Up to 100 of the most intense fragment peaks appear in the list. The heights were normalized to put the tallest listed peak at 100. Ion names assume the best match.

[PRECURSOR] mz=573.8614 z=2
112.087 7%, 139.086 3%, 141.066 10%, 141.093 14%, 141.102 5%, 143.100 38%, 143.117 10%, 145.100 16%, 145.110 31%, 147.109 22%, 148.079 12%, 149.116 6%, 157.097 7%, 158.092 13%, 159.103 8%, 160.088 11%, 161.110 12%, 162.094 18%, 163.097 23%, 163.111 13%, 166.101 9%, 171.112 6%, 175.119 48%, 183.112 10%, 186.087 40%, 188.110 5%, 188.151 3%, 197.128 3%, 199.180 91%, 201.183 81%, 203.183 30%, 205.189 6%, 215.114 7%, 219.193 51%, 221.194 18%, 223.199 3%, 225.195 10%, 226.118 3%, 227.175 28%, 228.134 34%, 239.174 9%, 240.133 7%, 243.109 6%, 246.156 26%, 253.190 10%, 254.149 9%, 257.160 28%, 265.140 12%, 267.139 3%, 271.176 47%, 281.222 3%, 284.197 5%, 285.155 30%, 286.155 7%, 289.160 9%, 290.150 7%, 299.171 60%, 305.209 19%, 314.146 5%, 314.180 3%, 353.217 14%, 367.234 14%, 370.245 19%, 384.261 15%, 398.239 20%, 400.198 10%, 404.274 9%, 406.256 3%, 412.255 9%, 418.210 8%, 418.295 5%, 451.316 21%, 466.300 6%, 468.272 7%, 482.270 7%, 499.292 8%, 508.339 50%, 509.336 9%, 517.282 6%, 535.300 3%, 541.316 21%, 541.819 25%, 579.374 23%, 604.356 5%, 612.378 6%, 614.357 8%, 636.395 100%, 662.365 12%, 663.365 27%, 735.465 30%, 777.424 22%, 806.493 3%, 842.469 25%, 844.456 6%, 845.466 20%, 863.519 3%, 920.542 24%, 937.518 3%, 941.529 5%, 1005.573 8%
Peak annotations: 451.316 y1 +K(itraq8), 508.339 y2 +G, 579.374 y3 +A, 636.395 y4 +G, 735.465 y5 +V, 806.493 y6 +A, 863.519 y7 +G, 920.542 y8 +G, 227.175 b2 +IL, 284.197 b3 +G, 412.255 b5 +GA, 199.180 a2, 384.261 a5, 186.087 int. GGA, 228.134 int. LGG, 285.155 int. GGAV, 299.171 int. LGGA, 305.209 intact tag
Match: ILGGAVGAGK(itraq8) [secure, 99%]
Modified residues: an iTRAQ 8-plex tag on K10 | Elemental formula: C44[13C]7H91N14[15N]O14 | Calculated monoisotopic mass: 1145.7075 Da | Intensity explained: 35% | Protein's organism: Microcystis aeruginosa | Stretches of unproven order: none

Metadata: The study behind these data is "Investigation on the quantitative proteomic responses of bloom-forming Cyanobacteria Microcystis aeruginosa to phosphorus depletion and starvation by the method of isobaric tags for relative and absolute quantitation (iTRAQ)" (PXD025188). organism=Microcystis aeruginosa. Sample conditions: strain: FACHB-905; material: cells; medium: BG-11 with varied phosphorus; time: 7 days; mixed conditions: phosphorus 5.4 mg/L (2 replicates), 0.054 mg/L (3 replicates), 0 mg/L (3 replicates); fraction: SCX fraction 5. Enzyme used for proteolysis: trypsin. Spectra were recorded on Q Exactive HF using HCD fragmentation.